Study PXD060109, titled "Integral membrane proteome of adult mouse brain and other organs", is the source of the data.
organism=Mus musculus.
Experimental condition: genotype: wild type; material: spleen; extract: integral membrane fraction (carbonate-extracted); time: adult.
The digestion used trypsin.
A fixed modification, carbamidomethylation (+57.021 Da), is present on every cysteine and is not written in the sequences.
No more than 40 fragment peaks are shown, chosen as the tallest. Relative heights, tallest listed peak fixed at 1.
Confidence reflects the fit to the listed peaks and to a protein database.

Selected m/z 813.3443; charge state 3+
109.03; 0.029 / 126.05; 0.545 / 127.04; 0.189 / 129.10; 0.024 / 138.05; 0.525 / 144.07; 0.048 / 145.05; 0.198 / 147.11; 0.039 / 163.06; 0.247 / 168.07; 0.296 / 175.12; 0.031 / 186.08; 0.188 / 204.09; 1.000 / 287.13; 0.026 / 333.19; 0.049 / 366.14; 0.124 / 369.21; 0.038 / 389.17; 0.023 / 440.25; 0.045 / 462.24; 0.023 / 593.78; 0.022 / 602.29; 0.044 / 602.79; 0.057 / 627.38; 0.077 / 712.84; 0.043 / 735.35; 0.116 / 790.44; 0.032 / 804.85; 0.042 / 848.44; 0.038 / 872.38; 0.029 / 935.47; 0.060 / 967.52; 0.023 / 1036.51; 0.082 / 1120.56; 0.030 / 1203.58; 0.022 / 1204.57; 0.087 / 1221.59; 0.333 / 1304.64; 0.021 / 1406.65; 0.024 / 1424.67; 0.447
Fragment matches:
* 147.11 = y1 +K
* 333.19 = y2 +W
* 462.24 = y3 +E
* 735.35 = y5 +CL
* 848.44 = y6 +I
* 935.47 = y7 +S
* 1036.51 = y8 +T
* 287.13 = b3 +ANT
* 129.10 = y1-H2O
* 872.38 = b8-NH3
* 138.05 = HexNAc fragment
* 144.07 = HexNAc fragment
* 168.07 = HexNAc-2H2O
* 186.08 = HexNAc-H2O
* 204.09 = HexNAc
* 366.14 = HexHexNAc
* 712.84 = Y1²⁺
* 1221.59 = Y0
* 1424.67 = Y1
Peptide: AN[Glycan:HexNAc2Hex5]TSICLEWK 0.90
Mods: an N-glycan of composition HexNAc2Hex5 on N2
Theoretical neutral mass: 2437.0088 Da
Precursor mass error: +0.9 ppm
Cleavages seen: 7 of 9
Observed mass: 2437.011 Da
Residues the ladder does not order: A1-N2, C6-L7